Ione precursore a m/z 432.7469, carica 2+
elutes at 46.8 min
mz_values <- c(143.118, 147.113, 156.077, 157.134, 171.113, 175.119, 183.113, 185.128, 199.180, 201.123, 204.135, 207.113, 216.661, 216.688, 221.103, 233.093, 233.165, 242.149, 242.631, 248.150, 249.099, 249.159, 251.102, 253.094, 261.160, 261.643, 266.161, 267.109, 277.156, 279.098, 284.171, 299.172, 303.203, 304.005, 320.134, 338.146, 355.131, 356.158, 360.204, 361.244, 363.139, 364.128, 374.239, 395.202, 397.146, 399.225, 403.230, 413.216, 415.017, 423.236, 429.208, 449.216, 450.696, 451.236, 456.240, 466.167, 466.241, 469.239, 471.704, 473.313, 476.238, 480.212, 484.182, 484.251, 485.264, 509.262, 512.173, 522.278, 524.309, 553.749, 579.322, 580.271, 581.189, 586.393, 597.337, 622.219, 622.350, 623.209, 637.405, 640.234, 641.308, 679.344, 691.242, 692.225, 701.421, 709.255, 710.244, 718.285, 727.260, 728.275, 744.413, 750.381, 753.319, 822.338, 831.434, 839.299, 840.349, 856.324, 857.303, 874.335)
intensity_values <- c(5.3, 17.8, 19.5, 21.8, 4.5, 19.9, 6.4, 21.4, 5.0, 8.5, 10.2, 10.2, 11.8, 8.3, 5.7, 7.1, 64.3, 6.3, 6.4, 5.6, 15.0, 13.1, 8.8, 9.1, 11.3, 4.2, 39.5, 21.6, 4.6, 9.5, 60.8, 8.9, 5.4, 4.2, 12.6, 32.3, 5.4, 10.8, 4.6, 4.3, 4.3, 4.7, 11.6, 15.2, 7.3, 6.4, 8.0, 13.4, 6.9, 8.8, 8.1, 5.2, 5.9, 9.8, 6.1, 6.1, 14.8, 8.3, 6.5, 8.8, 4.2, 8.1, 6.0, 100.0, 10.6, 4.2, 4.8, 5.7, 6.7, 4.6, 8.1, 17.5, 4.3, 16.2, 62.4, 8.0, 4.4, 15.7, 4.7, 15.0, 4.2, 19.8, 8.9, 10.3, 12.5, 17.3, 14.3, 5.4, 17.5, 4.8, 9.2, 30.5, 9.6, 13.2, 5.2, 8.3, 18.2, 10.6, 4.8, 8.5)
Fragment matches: {"y1": 147.113, "y2": 204.135, "y3": 303.203, "y4": 374.239, "y5": 473.313, "y6": 586.393, "y7": 701.421, "b2": 279.098, "a2": 251.102}
Candidate: YDLVAVGK [very likely, 90%]
Modified residues: none
Theoretical neutral mass: 863.4753 Da
Precursor mass error: +4.6 ppm
Bond coverage: 7 of 7
Protein match: GPI-anchor transamidase component GPAA1 (GPAA1, A0A3Q1LJR3)
Species: Bos taurus
Measured neutral mass: 863.479 Da
Probable second peptide in the scan: FLQDHGSDSFLAEHK, 4+, precursor 433.46. Ions: b2 261.160, y2 284.171, y3 413.216, y4 484.251, y5 597.337, b5 641.308, y7 831.434

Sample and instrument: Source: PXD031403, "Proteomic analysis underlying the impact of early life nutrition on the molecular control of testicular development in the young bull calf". The sample was obtained from Bos taurus. The sample: material: testes parenchyma. The enzyme used for digestion was trypsin. The fragmentation method was HCD, and the measurements were made on Q Exactive.